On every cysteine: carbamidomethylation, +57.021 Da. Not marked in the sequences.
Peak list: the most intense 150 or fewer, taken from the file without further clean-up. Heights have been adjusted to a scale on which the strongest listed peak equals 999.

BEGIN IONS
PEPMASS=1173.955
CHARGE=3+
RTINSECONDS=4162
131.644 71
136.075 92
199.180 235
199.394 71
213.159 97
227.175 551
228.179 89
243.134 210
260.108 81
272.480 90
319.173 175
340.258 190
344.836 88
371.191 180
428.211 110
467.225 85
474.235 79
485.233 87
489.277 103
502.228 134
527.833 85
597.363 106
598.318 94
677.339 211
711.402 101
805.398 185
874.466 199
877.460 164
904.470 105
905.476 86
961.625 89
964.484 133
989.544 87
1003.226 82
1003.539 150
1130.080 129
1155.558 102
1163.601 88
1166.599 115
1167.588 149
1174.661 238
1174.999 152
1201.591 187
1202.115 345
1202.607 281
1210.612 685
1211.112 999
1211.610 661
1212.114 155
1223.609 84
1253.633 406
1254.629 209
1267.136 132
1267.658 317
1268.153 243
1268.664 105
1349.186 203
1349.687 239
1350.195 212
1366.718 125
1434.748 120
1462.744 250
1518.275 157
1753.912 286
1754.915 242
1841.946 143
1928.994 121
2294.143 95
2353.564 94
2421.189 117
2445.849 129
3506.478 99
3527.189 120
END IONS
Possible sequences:
- LIIEQGGLYLPTFFSSPK[Hex]ISYVVQGMGISGR (prob. 75%)
Observed mass: 3518.843 Da
Ion assignments: 136.075 is imm(Y), 199.180 is a(2), 227.175 is b(2), 228.179 is b(2) M+1, 243.134 is internal IE, 319.173 is y(3), 340.258 is b(3), 371.191 is internal IEQ, 428.211 is internal IEQG, 489.277 is y(5), 597.363 is b(5), 677.339 is y(7), 711.402 is b(7), 805.398 is y(8), 877.460 is y(15)(2+), 904.470 is y(9), 905.476 is y(9) M+1, 964.484 is y(17)(2+), 1003.539 is y(10), 1166.599 is y(11), 1210.612 is y(21)(2+), 1211.112 is y(21)(2+) M+1, 1211.610 is y(21)(2+) M+2, 1212.114 is y(21)(2+) M+3, 1253.633 is y(12), 1254.629 is y(12) M+1, 1366.718 is y(13), 1753.912 is y(15), 1754.915 is y(15) M+1

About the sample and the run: Recorded for this sample: organism: Brassica napus; material: rapeseed protein isolate; extract: alkaline extraction, acid precipitation, soluble at pH 7.2, ultrafiltration 3 kDa. The digestion used trypsin. Precursors were fragmented using HCD; instrument: Orbitrap Exploris 480.